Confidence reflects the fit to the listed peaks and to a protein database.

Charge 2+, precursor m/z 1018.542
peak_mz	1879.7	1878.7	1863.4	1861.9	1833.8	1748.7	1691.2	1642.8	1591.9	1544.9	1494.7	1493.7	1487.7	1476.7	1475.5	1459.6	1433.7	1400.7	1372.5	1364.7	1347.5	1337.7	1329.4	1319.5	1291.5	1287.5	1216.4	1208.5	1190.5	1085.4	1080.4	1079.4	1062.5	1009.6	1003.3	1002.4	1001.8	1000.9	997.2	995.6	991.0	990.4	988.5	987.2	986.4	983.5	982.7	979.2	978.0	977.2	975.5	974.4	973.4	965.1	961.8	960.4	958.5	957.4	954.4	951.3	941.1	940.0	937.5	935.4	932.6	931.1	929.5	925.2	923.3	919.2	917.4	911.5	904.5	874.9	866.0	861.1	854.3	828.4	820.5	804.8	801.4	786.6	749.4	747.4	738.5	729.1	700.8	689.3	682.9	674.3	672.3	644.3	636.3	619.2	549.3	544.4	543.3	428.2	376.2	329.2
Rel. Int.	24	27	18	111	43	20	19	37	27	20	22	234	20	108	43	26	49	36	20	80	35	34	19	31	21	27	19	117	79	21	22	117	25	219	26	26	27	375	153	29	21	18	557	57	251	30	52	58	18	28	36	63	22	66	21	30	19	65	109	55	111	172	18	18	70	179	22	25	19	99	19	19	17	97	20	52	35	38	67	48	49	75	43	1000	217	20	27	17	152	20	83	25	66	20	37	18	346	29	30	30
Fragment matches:
549.3 y5
636.3 y6
749.4 y7
820.5 y8
1079.4 y10
1208.5 y11
1364.7 y12
682.9 y12++
1493.7 y13
747.4 y13++
804.8 y14++
854.3 y15++
329.2 b1
428.2 b2
543.3 b3
672.3 b4
828.4 b5
957.4 b6
1085.4 b7
1287.5 b9
1400.7 b10
1487.7 b11
1748.7 b14
874.9 b14++
1861.9 b15
619.2 y6-NH3
1062.5 y10-NH3
1190.5 y11-H2O
1476.7 y13-NH3
738.5 y13-H2O++
644.3 a4
929.5 a6
1009.6 parent-H2O++
544.4 b3 13C
958.5 b6 13C
1080.4 y10 13C
1494.7 y13 13C
Proposed peptide: [TMT6plex]-VVDEREQMAISGGFIR
Confidence: 0.99
Mods: a TMT 6/10/11-plex tag on the N-terminus
Formula: C85[13C]4H147N24[15N]O27S
Calculated monoisotopic mass: 2035.0723 Da
Bond coverage: 13 of 15
From protein: Synaptosomal-associated protein 25 (Snap25, P60879)
Location: 120-135

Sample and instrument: The sample originates from Mus musculus. The study asks how loss of the kinases NDR1 and NDR2 in neurons affects brain proteostasis, endocytosis and autophagy. Hippocampi from five neuron-specific Ndr1/2 double knockout mice and five control littermates at postnatal day 20 were TMT 10-plex labelled and analysed for total proteome and phosphoproteome. Only two runs are deposited: one high-pH fraction of the total proteome acquired with two fragmentation methods. Enzymatic digestion was performed using trypsin. The mass spectrometer used was Orbitrap Eclipse, with CID as the fragmentation method. Fragments were measured at unit resolution, so match them within 0.5 m/z.